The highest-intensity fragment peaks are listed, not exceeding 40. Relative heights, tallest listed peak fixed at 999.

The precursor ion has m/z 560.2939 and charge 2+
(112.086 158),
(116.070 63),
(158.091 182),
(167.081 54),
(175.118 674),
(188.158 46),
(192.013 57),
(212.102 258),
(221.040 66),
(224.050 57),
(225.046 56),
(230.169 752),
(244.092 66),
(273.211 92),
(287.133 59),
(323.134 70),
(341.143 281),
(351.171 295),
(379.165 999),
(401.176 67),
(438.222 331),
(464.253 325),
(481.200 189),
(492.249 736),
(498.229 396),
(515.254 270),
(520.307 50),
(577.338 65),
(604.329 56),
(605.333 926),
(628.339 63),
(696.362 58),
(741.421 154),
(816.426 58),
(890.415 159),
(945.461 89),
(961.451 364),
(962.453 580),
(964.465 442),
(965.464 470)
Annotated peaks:
175.118	y1
515.254	y4
628.339	y5
741.421	y6
379.165	b1
492.249	b2
605.333	b3
816.426	b5
945.461	b6
158.091	y1-NH3
287.133	y2-NH3
401.176	y3-NH3
498.229	y4-NH3
351.171	a1
464.253	a2
577.338	a3
212.102	internal PN
244.092	internal NE
323.134	internal PNE-H2O
341.143	internal PNE
112.086	immonium R-NH3
230.169	intact tag
Interpretation: (tmt)-C(mmts)IIPNER (95%)
Calculated mass: 1118.5779 Da | Share of listed intensity explained: 69% | Backbone bonds with an ion: 5 of 6 | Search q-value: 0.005 | Stretches of unproven order: P4-N5

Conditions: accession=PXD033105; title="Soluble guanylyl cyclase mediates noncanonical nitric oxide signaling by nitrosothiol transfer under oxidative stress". The study covers Mus musculus and Rattus norvegicus. The digestion used trypsin. The mass spectrometer used for acquisition was Q Exactive HF.